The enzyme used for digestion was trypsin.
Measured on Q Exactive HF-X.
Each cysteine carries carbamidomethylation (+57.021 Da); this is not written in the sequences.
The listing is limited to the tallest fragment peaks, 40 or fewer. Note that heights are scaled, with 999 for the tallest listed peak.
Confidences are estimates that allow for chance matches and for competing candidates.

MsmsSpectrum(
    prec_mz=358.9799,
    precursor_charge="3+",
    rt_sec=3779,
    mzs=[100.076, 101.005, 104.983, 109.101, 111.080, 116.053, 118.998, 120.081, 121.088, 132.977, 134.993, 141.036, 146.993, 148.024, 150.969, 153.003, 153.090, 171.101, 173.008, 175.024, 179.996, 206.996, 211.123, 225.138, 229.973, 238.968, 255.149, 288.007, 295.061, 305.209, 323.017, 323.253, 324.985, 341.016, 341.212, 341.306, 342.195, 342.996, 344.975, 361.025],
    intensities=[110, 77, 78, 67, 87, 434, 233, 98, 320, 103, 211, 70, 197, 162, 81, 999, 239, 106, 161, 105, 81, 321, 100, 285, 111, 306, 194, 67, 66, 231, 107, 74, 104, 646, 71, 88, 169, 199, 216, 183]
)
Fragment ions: -
Peptide candidates: not identified